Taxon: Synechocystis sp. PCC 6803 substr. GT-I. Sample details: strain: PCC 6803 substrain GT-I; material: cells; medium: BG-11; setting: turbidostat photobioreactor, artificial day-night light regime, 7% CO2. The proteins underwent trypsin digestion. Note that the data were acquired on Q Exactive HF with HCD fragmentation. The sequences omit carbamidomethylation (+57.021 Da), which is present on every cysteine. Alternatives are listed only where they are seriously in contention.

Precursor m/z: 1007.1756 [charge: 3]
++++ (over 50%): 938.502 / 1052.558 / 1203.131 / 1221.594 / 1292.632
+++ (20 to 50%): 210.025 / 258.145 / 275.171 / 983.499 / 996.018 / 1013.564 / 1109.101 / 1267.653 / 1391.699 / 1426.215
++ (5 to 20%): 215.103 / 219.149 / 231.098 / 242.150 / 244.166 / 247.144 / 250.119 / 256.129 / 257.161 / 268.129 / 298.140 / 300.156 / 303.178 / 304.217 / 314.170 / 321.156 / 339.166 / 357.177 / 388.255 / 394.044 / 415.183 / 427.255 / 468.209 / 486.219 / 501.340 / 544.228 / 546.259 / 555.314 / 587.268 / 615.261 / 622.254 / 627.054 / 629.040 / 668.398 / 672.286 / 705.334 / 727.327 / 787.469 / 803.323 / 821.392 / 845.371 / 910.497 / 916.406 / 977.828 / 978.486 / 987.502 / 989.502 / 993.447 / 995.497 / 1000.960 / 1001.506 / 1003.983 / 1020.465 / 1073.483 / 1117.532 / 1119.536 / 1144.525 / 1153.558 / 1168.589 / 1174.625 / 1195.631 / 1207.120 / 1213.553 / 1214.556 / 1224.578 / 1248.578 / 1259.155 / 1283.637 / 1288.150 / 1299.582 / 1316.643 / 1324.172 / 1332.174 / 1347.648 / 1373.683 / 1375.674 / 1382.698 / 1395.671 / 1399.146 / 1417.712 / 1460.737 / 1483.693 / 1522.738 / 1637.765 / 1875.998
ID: APSTEEGMILDGPLFREYPEASQLIQK
Confidence in the match: high, 99%
Modified residues: none
Formula: C134H211N33O44S
Theoretical neutral mass: 3018.5008 Da
Share of listed intensity explained: 54%
Bonds covered: 16 of 26
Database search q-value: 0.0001
Organism: Synechocystis sp.
Marked peaks:
275.171,y2
388.255,y3
501.340,y4
787.469,y7
1013.564,y9
1875.998,y16
938.502,y16^2
996.018,y17^2
1052.558,y18^2
1109.101,y19^2
1174.625,y20^2
1203.131,y21^2
1267.653,y22^2
1332.174,y23^2
1382.698,y24^2
1426.215,y25^2
983.499,y26^3
256.129,b3
357.177,b4
486.219,b5
615.261,b6
672.286,b7
803.323,b8
916.406,b9
1144.525,b11
1003.983,b18^2
1316.643,b24^2
257.161,y2-H2O
258.145,y2-NH3
987.502,y17-NH3^2
1373.683,y24-H2O^2
1417.712,y25-NH3^2
339.166,b4-H2O
468.209,b5-H2O
587.268,a6
1001.506,p-NH3^3
231.098,TE internal
242.150,QL internal
298.140,PEA internal
415.183,PSTE internal
544.228,PSTEE internal